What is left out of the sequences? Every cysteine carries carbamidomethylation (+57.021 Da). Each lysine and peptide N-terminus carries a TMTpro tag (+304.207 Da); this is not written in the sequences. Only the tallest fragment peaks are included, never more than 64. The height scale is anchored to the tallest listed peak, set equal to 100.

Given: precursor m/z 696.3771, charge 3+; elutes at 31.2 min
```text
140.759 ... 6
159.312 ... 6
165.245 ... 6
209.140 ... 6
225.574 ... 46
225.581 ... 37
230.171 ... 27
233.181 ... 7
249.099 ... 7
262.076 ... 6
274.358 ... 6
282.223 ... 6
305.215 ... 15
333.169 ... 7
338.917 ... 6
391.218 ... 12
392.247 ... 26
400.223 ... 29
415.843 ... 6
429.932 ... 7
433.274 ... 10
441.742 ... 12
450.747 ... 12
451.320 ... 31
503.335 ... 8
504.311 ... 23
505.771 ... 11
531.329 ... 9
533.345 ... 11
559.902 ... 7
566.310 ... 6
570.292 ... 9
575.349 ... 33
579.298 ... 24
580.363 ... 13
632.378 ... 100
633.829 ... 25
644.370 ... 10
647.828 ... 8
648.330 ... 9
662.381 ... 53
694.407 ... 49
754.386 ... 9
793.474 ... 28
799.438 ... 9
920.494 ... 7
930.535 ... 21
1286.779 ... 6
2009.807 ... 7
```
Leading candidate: GAAASHTQEHVNEK
ID confidence: firm
PTMs: only the fixed ones; Molecular formula: C76[13C]14H145N23[15N]4O29; Calculated mass: 2086.1053 Da; Mass error: +2.0 ppm; Backbone bonds with an ion: 11 of 13; Species: Rattus norvegicus; Precursor neutral mass: 2086.109 Da
Peak identities:
m/z 305.215: tag ion
m/z 391.218: b6-18(2+)
m/z 400.223: b6(2+)
m/z 433.274: b2
m/z 441.742: b7-18(2+)
m/z 450.747: b7(2+)
m/z 451.320: y1
m/z 504.311: b3
m/z 505.771: b8-18(2+)
m/z 570.292: b9-18(2+)
m/z 575.349: b4
m/z 579.298: b9(2+)
m/z 580.363: y2
m/z 644.370: b5-18
m/z 647.828: b10(2+)
m/z 648.330: b10(2+)+i
m/z 662.381: b5
m/z 694.407: y3
m/z 754.386: b12(2+)
m/z 793.474: y4
m/z 799.438: b6
m/z 930.535: y5

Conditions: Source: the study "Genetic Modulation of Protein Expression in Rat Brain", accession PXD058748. Species sampled: Rattus norvegicus. Conditions of this sample: material: whole brain. Enzyme: trypsin. Spectra from Orbitrap Fusion, fragmentation method HCD.